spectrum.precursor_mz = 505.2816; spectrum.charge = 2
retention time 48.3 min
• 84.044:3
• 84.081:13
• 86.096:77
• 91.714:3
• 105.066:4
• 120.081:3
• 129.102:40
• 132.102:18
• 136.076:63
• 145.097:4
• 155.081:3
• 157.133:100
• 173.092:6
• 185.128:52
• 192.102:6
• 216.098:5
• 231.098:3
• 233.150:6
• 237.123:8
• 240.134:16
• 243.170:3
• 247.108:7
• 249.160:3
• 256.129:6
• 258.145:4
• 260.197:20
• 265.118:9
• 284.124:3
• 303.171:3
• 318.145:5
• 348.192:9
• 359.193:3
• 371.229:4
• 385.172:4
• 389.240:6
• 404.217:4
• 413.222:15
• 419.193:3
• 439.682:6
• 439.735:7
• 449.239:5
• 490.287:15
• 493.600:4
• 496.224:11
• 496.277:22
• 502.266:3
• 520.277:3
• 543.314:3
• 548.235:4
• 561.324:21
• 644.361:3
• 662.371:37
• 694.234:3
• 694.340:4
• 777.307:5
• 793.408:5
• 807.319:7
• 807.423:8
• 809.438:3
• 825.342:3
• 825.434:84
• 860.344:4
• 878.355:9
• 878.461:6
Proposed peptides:
* ALYTATEKL (confidence 0.99)
Chemical formula: C46H76N10O15
Monoisotopic mass: 1008.5492 Da
Bond coverage: 7 of 8
Protein: CAP-Gly domain-containing linker protein 1 (CLIP1, P30622)
Location: 590-598
Observed mass: 1008.549 Da
Identified fragments: {"157.133": "a2+", "825.434": "y7+", "86.096": "imm L/I", "136.076": "imm Y", "185.128": "b2+", "662.371": "y6+", "496.277": "p-H2O++", "561.324": "y5+", "260.197": "y2+", "132.102": "y1+", "240.134": "internal-EK-H2O", "413.222": "y7++", "490.287": "y4+", "84.081": "imm K-NH3", "265.118": "internal-YT", "348.192": "b3+", "807.423": "y7-H2O+", "237.123": "internal-YT-CO", "439.735": "b8++", "247.108": "internal-YT-H2O", "173.092": "internal-TA", "878.461": "b8+", "389.240": "y3+", "449.239": "b4+", "404.217": "y7-H2O++", "145.097": "internal-TA-CO", "258.145": "internal-EK", "371.229": "y3-H2O+", "84.044": "imm E-H2O", "243.170": "y2-NH3+", "231.098": "internal-TE", "155.081": "internal-TA-H2O", "644.361": "y6-H2O+", "359.193": "internal-TEK", "520.277": "b5+", "543.314": "y5-H2O+", "502.266": "b5-H2O+"}

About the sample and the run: The biological source of the sample is Homo sapiens. Sample conditions: run type: fraction series; strain: SK-N-MC expressing HLA-A*02:01; material: cells; health: Ewing sarcoma; treatment: interferon gamma; dose: 100 IU/mL; time: 24 h; extract: HLA class I peptides (bb7.2 immunoprecipitation); fraction: 7. No digest: the peptides were measured without adding a protease. Setup: Orbitrap Fusion, HCD.